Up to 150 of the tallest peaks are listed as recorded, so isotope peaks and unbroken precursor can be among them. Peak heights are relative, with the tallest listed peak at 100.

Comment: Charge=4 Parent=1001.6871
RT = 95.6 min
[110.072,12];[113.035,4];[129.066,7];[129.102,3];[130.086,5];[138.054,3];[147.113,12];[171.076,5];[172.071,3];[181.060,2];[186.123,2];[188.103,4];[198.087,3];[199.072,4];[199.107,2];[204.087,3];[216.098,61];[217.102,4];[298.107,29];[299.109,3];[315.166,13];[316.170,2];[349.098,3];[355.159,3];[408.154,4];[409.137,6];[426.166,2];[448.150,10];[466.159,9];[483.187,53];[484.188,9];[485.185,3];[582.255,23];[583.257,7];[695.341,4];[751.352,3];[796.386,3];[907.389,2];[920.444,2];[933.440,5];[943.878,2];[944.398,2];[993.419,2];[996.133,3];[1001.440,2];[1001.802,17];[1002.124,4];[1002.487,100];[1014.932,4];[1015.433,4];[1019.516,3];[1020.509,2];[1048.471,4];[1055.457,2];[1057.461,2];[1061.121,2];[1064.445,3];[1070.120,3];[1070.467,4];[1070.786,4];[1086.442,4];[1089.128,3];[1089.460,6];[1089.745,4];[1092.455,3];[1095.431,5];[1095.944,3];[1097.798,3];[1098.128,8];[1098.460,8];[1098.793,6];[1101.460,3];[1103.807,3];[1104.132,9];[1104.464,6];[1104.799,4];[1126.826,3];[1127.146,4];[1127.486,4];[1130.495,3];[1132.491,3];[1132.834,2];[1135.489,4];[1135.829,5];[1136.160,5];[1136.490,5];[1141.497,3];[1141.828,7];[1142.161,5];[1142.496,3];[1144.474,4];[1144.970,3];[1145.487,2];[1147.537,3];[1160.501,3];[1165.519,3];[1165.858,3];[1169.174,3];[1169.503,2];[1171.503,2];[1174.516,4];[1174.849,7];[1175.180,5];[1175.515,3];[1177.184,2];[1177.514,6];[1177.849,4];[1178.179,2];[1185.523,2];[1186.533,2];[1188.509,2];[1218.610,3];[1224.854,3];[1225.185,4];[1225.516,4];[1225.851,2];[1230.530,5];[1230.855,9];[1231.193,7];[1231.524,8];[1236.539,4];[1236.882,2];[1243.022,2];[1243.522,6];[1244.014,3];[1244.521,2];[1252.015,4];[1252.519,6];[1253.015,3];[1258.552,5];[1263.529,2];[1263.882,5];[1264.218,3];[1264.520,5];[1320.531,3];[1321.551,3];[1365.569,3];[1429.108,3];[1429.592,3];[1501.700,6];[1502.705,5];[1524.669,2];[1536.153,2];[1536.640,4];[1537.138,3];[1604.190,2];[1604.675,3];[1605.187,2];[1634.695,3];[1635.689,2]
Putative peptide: TNVC[Carbamidomethyl]GMIQGTRDDADWAHGDSSQPEQVDHTLVGQC[Trioxidation]K (probable, 90%)
Calculated monoisotopic mass: 4002.7167 Da | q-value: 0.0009 | Neutral mass: 4002.719 Da | Order taken from the database: T1-N2, G5-D15, W16-H18, G19-S21, S22-Q23, P24-Q26
Fragment assignments: 110.072 is imm H, 129.102 is y(1)-H2O+, 130.086 is y(1)-NH3+, 147.113 is y(1)+, 188.103 is a(2)+, 198.087 is b(2)-H2O+, 199.072 is b(2)-NH3+, 216.098 is b(2)+, 217.102 is b(2)+ isotope, 298.107 is y(2)+, 299.109 is y(2)+ isotope, 315.166 is b(3)+, 316.170 is b(3)+ isotope, 349.098 is C[Carbamidomethyl]GM internal, 355.159 is QPE internal, 408.154 is y(3)-H2O+, 409.137 is y(3)-NH3+, 426.166 is y(3)+, 466.159 is y(4)-NH3+, 483.187 is y(4)+, 484.188 is y(4)+ isotope, 582.255 is y(5)+, 583.257 is y(5)+ isotope, 695.341 is y(6)+, 751.352 is y(13)++, 796.386 is y(7)+, 933.440 is y(8)+, 944.398 is b(9)-NH3+, 1014.932 is b(18)++, 1015.433 is b(18)++ isotope, 1048.471 is y(9)+, 1070.120 is b(29)+++, 1092.455 is b(20)-NH3++, 1103.807 is b(30)+++, 1104.132 is b(30)+++ isotope, 1104.464 is b(30)+++ 2nd isotope, 1104.799 is b(30)+++ 3rd isotope, 1141.497 is b(31)+++, 1141.828 is b(31)+++ isotope, 1142.161 is b(31)+++ 2nd isotope, 1142.496 is b(31)+++ 3rd isotope, 1144.474 is b(21)++, 1144.970 is b(21)++ isotope, 1147.537 is y(10)+, 1174.516 is b(32)+++, 1174.849 is b(32)+++ isotope, 1175.180 is b(32)+++ 2nd isotope, 1175.515 is b(32)+++ 3rd isotope, 1177.184 is y(32)+++, 1177.514 is y(32)+++ isotope, 1177.849 is y(32)+++ 2nd isotope, 1178.179 is y(32)+++ 3rd isotope, 1185.523 is y(21)++, 1230.530 is y(33)+++, 1230.855 is y(33)+++ isotope, 1231.193 is y(33)+++ 2nd isotope, 1231.524 is y(33)+++ 3rd isotope, 1243.522 is b(23)-NH3++, 1244.014 is b(23)-NH3++ isotope, 1244.521 is b(23)-NH3++ 2nd isotope, 1252.015 is b(23)++, 1252.519 is b(23)++ isotope, 1253.015 is b(23)++ 2nd isotope, 1429.108 is b(26)++, 1501.700 is y(13)+, 1502.705 is y(13)+ isotope, 1536.153 is b(28)++, 1634.695 is b(15)+, 1635.689 is b(15)+ isotope

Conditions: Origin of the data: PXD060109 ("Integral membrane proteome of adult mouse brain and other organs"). The sample derives from Mus musculus. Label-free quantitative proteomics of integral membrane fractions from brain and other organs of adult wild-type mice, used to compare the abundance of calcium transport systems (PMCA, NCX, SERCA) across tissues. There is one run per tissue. The sample: genotype: wild type; material: kidney; extract: integral membrane fraction (carbonate-extracted); time: adult. Digestion enzyme: trypsin.